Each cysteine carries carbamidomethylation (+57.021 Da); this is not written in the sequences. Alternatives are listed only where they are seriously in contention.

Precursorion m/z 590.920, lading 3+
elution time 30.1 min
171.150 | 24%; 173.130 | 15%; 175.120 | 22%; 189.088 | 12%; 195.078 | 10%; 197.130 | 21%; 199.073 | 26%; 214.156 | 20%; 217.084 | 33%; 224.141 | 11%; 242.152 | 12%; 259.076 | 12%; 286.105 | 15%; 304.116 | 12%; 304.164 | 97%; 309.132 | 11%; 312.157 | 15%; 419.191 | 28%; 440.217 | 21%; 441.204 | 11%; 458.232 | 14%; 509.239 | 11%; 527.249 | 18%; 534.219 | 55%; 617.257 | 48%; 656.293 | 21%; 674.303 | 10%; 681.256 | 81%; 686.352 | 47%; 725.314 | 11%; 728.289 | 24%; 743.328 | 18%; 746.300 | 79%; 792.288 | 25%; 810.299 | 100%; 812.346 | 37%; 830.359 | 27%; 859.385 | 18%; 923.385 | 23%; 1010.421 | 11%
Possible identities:
#1 QLSESESSLEM(+15.99)DDER [confident, 99%]
Molecular formula: C68H111N19O34S
Explained intensity: 80%
Backbone bonds with an ion: 11 of 14
Source protein: Coiled-coil domain-containing protein 6 (CCDC6, Q16204)
Location: 321-335
Organism: Homo sapiens
Observed mass: 1769.738 Da
Order not fixed by the main ion series: Q1-L2, S3-E4, S5-E6
Ions assigned:
y1 +R 175.12
y2 +E 304.16
y3 +D 419.19
y4 +D 534.22
y5 +M(+15.99) 681.26
y6 +E 810.30
y7 +L 923.39
y8 +S 1010.42
b2 +QL 242.15
b4 +SE 458.23
b6 +SE 674.30
y5-CH4SO 617.26
y6-CH4SO 746.30
y6-H2O 792.29
y7-CH4SO 859.39
b2-H2O 224.14
b3-NH3 312.16
b4-H2O 440.22
b4-NH3 441.20
b5-H2O 527.25
b6-H2O 656.29
b7-H2O 743.33
b8-H2O 830.36
a2 214.16
int. SE-CO 189.09
int. SE-H2O 199.07
int. SE 217.08
int. SES-H2O 286.11
int. SES 304.12

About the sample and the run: Taxonomy: Homo sapiens. Proteolysis: trypsin. Tandem mass spectra were obtained by HCD.